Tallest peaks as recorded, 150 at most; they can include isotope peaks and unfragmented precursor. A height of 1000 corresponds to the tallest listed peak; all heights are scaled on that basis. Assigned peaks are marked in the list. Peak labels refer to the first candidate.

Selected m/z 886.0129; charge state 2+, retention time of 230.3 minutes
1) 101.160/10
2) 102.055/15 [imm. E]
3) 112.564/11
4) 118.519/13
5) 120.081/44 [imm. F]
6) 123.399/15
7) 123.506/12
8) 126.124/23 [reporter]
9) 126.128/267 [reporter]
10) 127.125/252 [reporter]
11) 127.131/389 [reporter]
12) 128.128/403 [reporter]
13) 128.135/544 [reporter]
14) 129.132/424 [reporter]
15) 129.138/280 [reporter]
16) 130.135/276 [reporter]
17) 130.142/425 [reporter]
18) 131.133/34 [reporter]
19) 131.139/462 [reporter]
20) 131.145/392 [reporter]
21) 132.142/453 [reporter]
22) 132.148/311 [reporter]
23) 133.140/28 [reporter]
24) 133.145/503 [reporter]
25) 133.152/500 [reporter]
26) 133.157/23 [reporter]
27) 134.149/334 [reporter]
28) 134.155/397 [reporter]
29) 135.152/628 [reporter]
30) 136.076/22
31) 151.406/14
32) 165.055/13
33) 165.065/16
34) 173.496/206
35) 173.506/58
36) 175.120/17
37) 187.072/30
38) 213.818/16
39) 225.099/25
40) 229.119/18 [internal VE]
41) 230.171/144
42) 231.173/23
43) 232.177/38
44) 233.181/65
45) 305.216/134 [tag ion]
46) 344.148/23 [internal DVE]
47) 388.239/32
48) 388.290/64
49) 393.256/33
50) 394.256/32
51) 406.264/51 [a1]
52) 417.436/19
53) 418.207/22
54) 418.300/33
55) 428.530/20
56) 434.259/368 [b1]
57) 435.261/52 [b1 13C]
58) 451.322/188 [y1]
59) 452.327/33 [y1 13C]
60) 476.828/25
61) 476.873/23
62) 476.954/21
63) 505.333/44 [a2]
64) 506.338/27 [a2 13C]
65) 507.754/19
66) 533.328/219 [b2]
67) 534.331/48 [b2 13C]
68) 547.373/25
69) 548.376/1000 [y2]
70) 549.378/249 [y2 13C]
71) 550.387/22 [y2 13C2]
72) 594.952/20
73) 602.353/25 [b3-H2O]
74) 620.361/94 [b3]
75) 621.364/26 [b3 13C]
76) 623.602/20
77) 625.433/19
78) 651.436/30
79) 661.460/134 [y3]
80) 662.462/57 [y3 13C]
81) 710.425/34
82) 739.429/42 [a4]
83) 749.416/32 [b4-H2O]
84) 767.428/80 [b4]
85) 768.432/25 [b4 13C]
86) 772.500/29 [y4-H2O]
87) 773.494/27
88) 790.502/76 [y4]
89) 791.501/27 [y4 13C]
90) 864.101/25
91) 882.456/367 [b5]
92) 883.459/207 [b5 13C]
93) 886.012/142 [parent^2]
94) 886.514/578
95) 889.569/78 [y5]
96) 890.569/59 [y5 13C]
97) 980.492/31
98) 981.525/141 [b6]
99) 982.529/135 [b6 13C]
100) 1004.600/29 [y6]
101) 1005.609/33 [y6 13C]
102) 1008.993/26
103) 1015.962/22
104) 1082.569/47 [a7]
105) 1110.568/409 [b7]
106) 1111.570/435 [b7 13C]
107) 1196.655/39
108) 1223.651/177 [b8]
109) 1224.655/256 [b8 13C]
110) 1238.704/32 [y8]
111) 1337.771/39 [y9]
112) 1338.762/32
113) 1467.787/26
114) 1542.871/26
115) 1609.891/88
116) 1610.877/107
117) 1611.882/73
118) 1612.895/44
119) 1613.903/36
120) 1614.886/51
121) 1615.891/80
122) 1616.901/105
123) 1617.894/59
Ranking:
* [TMTpro]-EVSFDVELPK[TMTpro] - 99%
Molecular formula: C69[13C]14H133N13[15N]4O24
Calculated monoisotopic mass: 1770.0060 Da
Bonds covered: 9 of 9
Protein: Inter-alpha-trypsin inhibitor heavy chain H3 (Itih3, Q61704)
Protein positions: 76-85
Organism: Mus musculus
Measured neutral mass: 1770.011 Da

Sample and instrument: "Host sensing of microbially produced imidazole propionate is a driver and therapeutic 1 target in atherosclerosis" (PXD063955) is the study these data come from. The biological source of the sample is Mus musculus. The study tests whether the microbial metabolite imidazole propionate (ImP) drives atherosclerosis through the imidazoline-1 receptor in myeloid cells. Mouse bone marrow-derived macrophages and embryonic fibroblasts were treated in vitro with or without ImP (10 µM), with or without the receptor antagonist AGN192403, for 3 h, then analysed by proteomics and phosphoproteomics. The digesting enzyme was trypsin. MS2 spectra: HCD, acquired on Orbitrap Fusion.